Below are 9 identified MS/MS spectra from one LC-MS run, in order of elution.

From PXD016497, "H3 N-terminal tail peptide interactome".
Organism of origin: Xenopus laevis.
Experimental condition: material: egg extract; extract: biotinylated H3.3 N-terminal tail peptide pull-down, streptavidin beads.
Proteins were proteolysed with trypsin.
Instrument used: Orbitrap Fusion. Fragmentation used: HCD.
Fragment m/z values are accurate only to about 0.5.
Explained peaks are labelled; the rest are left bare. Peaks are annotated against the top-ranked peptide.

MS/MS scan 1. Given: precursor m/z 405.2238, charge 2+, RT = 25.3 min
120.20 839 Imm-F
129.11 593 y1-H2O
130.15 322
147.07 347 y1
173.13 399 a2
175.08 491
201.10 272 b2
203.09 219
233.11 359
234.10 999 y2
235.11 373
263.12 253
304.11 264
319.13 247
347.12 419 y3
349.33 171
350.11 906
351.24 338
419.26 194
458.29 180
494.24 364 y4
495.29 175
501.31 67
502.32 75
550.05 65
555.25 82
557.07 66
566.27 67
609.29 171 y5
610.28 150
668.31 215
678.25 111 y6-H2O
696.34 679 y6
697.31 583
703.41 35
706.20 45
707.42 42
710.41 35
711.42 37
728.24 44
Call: ISDFISK (0.95); else LSDFISK (0.05)
I/L variants: identical fragment masses.
PTMs: none
Cleavages seen: 6 of 6

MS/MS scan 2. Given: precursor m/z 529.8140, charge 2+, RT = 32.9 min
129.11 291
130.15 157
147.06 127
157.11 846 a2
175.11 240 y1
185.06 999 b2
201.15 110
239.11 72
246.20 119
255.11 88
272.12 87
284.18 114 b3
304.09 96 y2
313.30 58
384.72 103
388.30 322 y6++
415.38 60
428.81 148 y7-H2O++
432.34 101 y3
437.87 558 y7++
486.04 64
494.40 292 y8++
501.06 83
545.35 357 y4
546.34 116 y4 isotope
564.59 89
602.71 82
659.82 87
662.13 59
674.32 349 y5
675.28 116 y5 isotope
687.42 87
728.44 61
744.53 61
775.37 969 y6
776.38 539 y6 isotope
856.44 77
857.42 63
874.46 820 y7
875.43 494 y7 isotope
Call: ALVTELKER (0.99)
PTMs: none
Cleavages seen: 8 of 8

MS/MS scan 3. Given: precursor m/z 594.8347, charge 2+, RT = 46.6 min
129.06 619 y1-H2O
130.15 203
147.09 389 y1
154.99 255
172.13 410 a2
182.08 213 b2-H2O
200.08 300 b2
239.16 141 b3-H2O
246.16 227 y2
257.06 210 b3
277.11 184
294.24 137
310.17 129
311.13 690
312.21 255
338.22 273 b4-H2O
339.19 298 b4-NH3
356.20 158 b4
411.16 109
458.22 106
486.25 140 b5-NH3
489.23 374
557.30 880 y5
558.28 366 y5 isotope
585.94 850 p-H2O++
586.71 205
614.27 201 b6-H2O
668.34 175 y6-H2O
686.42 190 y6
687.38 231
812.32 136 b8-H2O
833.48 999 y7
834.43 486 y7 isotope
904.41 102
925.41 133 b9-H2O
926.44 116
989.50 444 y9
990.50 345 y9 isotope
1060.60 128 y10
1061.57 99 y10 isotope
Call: QAGVFEPTLVK (0.99)
PTMs: none
Cleavages seen: 8 of 10

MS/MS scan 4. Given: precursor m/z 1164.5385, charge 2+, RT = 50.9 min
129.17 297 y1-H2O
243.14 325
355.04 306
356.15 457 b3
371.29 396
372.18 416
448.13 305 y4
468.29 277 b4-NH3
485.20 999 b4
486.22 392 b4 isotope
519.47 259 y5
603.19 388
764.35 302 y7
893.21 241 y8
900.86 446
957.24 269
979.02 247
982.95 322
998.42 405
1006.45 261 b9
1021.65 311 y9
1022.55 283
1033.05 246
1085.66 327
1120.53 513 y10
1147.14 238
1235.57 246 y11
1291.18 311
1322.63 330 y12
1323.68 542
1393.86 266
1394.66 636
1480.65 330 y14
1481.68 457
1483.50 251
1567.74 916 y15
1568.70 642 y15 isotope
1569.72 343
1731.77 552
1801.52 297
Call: INQELYSSASDVQENMATEAK (0.99)
PTMs: none
Cleavages seen: 12 of 20

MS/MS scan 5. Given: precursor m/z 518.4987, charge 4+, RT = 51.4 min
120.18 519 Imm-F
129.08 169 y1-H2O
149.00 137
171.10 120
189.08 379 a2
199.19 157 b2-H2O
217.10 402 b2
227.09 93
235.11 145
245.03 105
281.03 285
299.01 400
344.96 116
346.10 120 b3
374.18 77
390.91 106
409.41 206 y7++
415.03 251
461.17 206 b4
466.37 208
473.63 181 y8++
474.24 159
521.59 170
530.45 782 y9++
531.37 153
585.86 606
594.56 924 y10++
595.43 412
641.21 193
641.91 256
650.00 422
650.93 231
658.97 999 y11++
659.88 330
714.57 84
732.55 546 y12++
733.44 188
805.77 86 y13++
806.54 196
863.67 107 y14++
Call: SEEDFFEQLESARREAK (0.99)
PTMs: none
Cleavages seen: 9 of 16

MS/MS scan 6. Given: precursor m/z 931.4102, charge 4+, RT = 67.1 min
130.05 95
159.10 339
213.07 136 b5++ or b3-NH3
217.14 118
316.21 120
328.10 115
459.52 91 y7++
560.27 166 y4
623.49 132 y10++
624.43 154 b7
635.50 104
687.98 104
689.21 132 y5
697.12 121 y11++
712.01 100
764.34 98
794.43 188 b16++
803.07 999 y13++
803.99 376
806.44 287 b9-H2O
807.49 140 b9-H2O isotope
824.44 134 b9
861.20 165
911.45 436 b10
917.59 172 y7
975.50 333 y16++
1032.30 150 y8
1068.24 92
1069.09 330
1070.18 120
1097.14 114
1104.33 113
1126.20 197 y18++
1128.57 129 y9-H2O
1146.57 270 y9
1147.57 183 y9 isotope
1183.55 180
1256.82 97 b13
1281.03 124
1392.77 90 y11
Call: SAAGHSLSISTDETDDWETDPDFVNDIDEKEQR (0.99)
PTMs: none
Cleavages seen: 15 of 32

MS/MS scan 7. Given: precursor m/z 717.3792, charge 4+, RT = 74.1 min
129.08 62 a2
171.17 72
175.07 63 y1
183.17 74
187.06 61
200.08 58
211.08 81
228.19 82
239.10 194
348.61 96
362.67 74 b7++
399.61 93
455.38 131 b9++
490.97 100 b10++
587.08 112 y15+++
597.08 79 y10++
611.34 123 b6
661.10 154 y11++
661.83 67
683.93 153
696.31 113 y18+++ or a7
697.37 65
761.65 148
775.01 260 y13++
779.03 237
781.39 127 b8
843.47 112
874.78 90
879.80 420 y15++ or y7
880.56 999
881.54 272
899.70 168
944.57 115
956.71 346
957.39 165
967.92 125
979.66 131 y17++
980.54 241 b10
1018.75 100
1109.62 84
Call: VGRPSNIGQAQPIIDQLAEEARSFNR (0.90)
PTMs: none
Cleavages seen: 10 of 25

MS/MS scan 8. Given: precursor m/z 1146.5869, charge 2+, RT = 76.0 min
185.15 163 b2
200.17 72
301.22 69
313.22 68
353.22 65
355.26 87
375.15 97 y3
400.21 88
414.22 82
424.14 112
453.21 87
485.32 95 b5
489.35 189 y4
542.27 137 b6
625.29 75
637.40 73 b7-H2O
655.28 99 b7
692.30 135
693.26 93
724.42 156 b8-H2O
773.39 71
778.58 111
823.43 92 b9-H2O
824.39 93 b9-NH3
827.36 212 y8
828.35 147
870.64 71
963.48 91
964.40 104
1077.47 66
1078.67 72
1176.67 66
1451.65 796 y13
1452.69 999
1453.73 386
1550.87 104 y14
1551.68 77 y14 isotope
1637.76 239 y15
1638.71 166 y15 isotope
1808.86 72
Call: ALAQTGISVPSYYNPAAVNPMK (0.90)
PTMs: none
Cleavages seen: 9 of 21

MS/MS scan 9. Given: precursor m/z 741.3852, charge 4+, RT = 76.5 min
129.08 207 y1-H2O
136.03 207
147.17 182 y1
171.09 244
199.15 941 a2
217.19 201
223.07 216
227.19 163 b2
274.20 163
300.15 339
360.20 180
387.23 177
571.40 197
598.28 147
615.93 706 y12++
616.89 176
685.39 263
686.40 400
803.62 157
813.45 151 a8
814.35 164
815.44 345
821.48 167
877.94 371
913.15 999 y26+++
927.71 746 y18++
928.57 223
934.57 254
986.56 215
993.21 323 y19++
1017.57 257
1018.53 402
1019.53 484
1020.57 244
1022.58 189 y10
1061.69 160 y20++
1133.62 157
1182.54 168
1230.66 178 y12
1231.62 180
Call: LIGSLEEVHMPQNGINHAGITALADSFK (0.90)
PTMs: none
Cleavages seen: 7 of 27